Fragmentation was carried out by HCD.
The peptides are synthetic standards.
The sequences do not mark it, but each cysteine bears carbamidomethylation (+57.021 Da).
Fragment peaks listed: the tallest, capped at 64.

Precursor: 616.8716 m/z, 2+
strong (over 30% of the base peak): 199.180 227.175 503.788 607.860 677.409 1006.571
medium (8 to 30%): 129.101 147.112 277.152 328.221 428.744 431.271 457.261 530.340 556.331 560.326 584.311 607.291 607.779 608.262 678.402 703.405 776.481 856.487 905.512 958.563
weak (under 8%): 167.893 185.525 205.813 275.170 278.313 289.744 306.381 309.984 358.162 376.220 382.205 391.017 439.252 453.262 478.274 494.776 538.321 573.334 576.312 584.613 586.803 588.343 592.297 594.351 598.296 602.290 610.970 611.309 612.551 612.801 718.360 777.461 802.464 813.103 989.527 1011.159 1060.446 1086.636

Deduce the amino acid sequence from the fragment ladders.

Given a precursor m/z of 616.8716 and a charge of 2+, the neutral mass equals 1231.729 Da.

Starting from water plus a proton (19.018), the y series reads from the C-terminus:
y1 147.112: +128.094 = K
y2 275.170: +128.058 = Q
y3 431.271: +156.101 = R
y4 530.340: +99.069 = V
y5 677.409: +147.069 = F
y6 776.481: +99.072 = V
y7 905.512: +129.031 = E
y8 1006.571: +101.059 = T
The gap from the last y ion to the whole peptide (MH+) is 226.16, which corresponds to possibly L/I + L/I

b ions in order from the N-terminus, measured from a proton (1.007):
b2 227.175: +226.168 = possibly L/I + L/I
b3 328.221: +101.046 = T
b4 457.261: +129.040 = E
b5 556.331: +99.070 = V
b6 703.405: +147.074 = F
b7 802.464: +99.059 = V
b8 958.563: +156.099 = R
b9 1086.636: +128.073 = Q
Going from the last b ion to the whole peptide (MH+ minus water): 128.09 = K

The steps fix <gap 226.168>TEVFVRQK, where a mass stands for residues that they leave open.

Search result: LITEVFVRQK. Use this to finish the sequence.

Gap 226.168 -> LI (226.168)
The whole peptide comes to 1231.729 Da, against 1231.729 measured.

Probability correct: 99%
Fragment annotation:
ion	m/z
y8++	503.788
y8+	1006.571
p-H2O++	607.860
a2+	199.180
y5+	677.409
b2+	227.175
y6+	776.481
y3+	431.271
y4+	530.340
b5+	556.331
y7+	905.512
b4+	457.261
y1-H2O+	129.101
b3+	328.221
b8+	958.563
y9++	560.326
y1+	147.112
b6+	703.405
y8-NH3+	989.527
b4-H2O+	439.252
b7+	802.464
b9+	1086.636
y2+	275.170
y7++	453.262
b5-H2O+	538.321
y8-H2O++	494.776